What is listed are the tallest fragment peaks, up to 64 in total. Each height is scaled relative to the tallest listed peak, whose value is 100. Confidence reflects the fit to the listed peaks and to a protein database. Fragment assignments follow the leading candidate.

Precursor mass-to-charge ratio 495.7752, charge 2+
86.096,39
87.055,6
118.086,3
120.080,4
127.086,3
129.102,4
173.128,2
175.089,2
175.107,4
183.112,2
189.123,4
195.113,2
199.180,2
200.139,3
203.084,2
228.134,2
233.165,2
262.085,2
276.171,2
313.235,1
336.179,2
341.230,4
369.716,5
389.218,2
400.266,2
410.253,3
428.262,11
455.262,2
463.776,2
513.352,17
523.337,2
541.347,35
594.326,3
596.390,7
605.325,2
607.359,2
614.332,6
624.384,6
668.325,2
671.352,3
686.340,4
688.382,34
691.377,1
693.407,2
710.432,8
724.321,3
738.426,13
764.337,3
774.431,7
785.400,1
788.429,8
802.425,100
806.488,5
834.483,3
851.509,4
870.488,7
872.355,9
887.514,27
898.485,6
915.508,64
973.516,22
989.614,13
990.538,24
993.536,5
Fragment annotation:
- y2, 189.123
- b3, 341.230
- b4, 428.262
- b5, 541.347
- b6, 688.382
- b7, 802.425
- b8, 915.508
- b4-H2O, 410.253
- b5-H2O, 523.337
- b6-CH4SO, 624.384
- b6-NH3, 671.352
- b6-NH3^2, 336.179
- b7-CH4SO, 738.426
- b7-NH3, 785.400
- b8-CH4SO, 851.509
- b8-NH3, 898.485
- a3, 313.235
- a4, 400.266
- a5, 513.352
- a7, 774.431
- a8, 887.514
- precursor-CH4SO^2, 463.776
- precursor, 990.538
- internal NL-CO, 200.139
- internal NL, 228.134
- internal M[+15.9949]N, 262.085
- imm(L/I), 86.096
- imm(N), 87.055
Best match: RLASLM[+15.9949]NLG [99%]
Modified residues: oxidation on M6; Explained intensity: 73%; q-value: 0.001; From protein: Matrin-3 (MATR3, P43243); Residues: 51-59; Taxon: Homo sapiens

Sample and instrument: Organism: Homo sapiens. Sample conditions: run type: fraction series; strain: SK-N-MC expressing HLA-A*02:01; material: cells; health: Ewing sarcoma; treatment: untreated; extract: HLA class I peptides (bb7.2 immunoprecipitation); fraction: 4. Sample preparation did not include digestion with a protease. The mass spectrometer used for acquisition was Orbitrap Fusion.